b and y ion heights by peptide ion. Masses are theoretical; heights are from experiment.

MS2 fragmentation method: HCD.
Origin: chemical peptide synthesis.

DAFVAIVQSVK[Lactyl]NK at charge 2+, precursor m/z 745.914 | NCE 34
[147.1128, 7] y1
[187.0713, 26] b2
[261.1557, 21] y2
[334.1397, 100] b3
[433.2082, 38] b4
[461.2718, 55] y3
[504.2453, 46] b5
[560.3402, 14] y4
[617.3293, 13] b6
[647.3723, 41] y5
[716.3978, 3] b7
[775.4308, 34] y6
[874.4993, 69] y7
[987.5833, 47] y8
[1058.6205, 79] y9
[1157.6888, 16] y10
[1304.7572, 2] y11

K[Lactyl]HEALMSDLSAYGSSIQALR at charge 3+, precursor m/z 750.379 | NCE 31
[175.1190, 100] y1
[288.2030, 12] y2
[338.1823, 9] b2
[359.2401, 10] y3
[391.6969, 4] b6^2
[467.2249, 13] b3
[487.2987, 7] y4
[492.7264, 12] b8^2
[592.7844, 7] b10^2
[600.3828, 2] y5
[628.3030, 27] b11^2
[651.3461, 39] b5
[687.4148, 41] y6
[734.3755, 17] y14^2
[774.4468, 11] y7
[782.3865, 17] b6
[831.4683, 75] y8
[856.4378, 6] y16^2
[869.4186, 7] b7
[956.4777, 11] y18^2
[984.4455, 11] b8
[994.5316, 16] y9
[1065.5687, 20] y10
[1097.5295, 1] b9
[1152.6007, 8] y11
[1184.5616, 2] b10
[1255.5988, 6] b11
[1418.6620, 5] b12

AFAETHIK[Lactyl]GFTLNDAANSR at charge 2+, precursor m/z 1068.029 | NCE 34
[175.1190, 64] y1
[219.1128, 20] b2
[518.2681, 80] y5
[633.2951, 12] y6
[657.2991, 50] b6
[770.3832, 29] b7
[809.3990, 18] b14^2
[970.4993, 22] b8
[1108.5382, 18] y10
[1165.5596, 74] y11
[1365.6757, 100] y12
[1478.7598, 21] y13

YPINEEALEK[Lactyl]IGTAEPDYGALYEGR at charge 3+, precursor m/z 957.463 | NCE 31
[175.1190, 10] y1
[361.1830, 9] y3
[570.7697, 13] y10^2
[630.3113, 20] b10^2
[637.3304, 14] y5
[708.3675, 13] y6
[721.3333, 8] y13^2
[746.3356, 16] b6
[765.3890, 11] y7
[928.4523, 48] y8
[1043.4792, 6] y9
[1140.5320, 100] y10
[1259.6154, 25] b10
[1269.5746, 32] y11
[1441.6594, 16] y13

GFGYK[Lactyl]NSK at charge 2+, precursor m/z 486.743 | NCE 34
[147.1128, 6] y1
[205.0972, 24] b2
[234.1448, 11] y2
[262.1186, 6] b3
[313.1526, 2] b5^2
[348.1878, 28] y3
[356.1872, 5] y5^2
[384.6980, 4] y6^2
[458.2322, 2] y7^2
[548.3038, 42] y4
[711.3672, 21] y5
[768.3887, 100] y6

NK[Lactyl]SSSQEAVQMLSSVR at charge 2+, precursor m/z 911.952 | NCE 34
[175.1190, 100] y1
[315.1663, 89] b2
[448.2514, 24] y4
[561.3355, 14] y5
[820.4346, 49] y7
[990.5401, 33] y9
[1119.5826, 22] y10
[1247.6412, 26] y11
[1334.6732, 40] y12
[1421.7053, 36] y13
[1508.7373, 67] y14